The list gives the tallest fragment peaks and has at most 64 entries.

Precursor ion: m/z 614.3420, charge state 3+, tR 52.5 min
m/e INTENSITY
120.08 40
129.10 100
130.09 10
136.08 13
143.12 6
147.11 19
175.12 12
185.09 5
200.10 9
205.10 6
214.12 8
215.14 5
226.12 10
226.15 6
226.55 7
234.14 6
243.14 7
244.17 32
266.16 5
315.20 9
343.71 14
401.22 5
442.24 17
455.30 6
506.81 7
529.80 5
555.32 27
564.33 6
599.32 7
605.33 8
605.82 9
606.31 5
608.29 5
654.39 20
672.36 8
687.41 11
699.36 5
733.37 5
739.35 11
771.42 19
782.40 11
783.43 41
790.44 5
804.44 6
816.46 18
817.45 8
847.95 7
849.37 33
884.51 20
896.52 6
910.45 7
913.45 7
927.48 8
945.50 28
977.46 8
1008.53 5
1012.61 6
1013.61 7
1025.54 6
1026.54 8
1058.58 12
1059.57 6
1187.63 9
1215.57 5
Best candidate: RIGDIVEIEESRPLSK (99%)
Molecular formula: C79H137N23O27
Calculated mass: 1840.0054 Da
Intensity explained: 44%
Cleavages seen: 9 of 15
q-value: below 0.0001
Termini: one end was not made by the enzyme
Order not fixed by the main ion series: R1-D4, S11-L14
Peak labels: 147.11 [y1]; 234.14 [y2]; 687.41 [y6]; 816.46 [y7]; 945.50 [y8]; 1058.58 [y9]; 529.80 [y9++]; 1187.63 [y10]; 442.24 [b4]; 555.32 [b5]; 654.39 [b6]; 783.43 [b7]; 896.52 [b8]; 804.44 [b14++]; 847.95 [b15++]; 129.10 [y1-H2O]; 130.09 [y1-NH3]; 927.48 [y8-H2O]; 1008.53 [b9-NH3]

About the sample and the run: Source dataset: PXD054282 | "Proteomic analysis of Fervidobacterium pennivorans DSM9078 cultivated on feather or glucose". The analysed material came from Fervidobacterium pennivorans DSM 9078. Experimental condition: strain: DSM 9078; genome: CP003260. Protease: trypsin. Run on Orbitrap Exploris 480.